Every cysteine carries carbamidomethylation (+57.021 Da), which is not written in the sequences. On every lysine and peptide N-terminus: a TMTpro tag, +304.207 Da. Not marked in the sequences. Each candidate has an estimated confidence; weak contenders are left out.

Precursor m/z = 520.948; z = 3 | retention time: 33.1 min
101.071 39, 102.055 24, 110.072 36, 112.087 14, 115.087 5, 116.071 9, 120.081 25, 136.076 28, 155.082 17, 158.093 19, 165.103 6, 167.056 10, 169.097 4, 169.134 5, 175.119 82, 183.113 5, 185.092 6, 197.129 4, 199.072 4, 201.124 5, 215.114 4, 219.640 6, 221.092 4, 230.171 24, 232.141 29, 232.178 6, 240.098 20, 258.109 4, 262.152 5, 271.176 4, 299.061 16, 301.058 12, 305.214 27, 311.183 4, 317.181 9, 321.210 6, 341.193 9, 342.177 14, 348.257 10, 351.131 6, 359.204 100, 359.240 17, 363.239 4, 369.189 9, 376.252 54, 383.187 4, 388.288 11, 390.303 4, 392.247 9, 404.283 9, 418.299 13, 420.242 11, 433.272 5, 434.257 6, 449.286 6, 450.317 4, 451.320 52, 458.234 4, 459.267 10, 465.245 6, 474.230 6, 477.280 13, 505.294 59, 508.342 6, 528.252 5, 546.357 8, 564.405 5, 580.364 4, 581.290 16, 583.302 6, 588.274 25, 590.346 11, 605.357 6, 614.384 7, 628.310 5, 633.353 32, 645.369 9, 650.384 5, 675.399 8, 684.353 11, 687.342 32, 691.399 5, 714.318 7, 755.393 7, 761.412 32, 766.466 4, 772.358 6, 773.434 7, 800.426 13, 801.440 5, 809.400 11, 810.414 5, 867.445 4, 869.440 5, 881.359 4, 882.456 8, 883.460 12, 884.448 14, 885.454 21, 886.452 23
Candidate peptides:
1. AEQQLVNDPSR (99%)
Molecular formula: C59[13C]7H110N18[15N]2O23
Calculated monoisotopic mass: 1559.8228 Da
Intensity explained: 44%
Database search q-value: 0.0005
Precursor neutral mass: 1559.822 Da
Identified fragments: 101.071 imm. Q | 102.055 imm. E | 112.087 imm. R-NH3 | 158.093 y(1)-NH3 | 175.119 y(1) | 262.152 y(2) | 305.214 cleaved tag | 341.193 y(3)-H2O | 342.177 y(3)-NH3 | 348.257 a(1) | 359.204 y(3) | 376.252 b(1) | 474.230 y(4) | 505.294 b(2) | 588.274 y(5) | 605.357 a(3) | 633.353 b(3) | 687.342 y(6) | 761.412 b(4) | 800.426 y(7)

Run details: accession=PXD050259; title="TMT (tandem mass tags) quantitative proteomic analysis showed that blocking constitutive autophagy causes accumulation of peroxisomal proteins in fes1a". The sample under study is from Arabidopsis thaliana. Recorded for this sample: material: seedlings; medium: MS solid medium. The proteins had been digested by trypsin. Fragmentation was carried out by HCD, with Q Exactive HF as the instrument.